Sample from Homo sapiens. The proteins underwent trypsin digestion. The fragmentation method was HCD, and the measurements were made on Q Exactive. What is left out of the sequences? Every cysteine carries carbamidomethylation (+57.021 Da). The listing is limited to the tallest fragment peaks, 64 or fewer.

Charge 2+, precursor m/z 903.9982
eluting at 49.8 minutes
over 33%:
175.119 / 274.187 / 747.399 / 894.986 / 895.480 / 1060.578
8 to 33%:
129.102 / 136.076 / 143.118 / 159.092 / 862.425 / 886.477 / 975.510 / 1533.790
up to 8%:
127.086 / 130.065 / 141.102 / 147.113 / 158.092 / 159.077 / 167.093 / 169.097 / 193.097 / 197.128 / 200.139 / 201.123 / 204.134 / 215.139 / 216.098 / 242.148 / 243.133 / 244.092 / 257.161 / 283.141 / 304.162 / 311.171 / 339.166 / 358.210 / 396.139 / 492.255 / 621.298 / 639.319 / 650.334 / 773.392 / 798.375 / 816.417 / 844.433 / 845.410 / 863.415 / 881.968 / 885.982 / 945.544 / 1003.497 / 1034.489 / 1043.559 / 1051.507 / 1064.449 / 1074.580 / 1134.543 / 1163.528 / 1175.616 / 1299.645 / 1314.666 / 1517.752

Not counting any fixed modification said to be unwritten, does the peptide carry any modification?
No, none.

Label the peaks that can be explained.
175.119 → y1+
274.187 → y2+
747.399 → y7+
862.425 → y8+
975.510 → y9+
1074.580 → y10+
1175.616 → y11+
216.098 → b2+
945.544 → b8+
1060.578 → b9+
1533.790 → b14+
158.092 → y1-NH3+
257.161 → y2-NH3+
311.171 → b3-H2O+
1043.559 → b9-NH3+
894.986 → p-H2O++
895.480 → p-NH3++
201.123 → internal-SL

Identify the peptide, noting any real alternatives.
QSLFRTVLDSGISEVR
P(correct): 0.99
Could also be: n/a

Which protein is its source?
Alpha-crystallin A chain (CRYAA, P02489), residues 50 to 65.

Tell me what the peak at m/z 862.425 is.
Assignment for m/z 862.425: y8+, i.e. the last 8 residues (DSGISEVR), charge 1+.

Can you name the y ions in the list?
y1, y2, y7, y8, y9, y10 and y11.

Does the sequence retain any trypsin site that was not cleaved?
1, located after R5.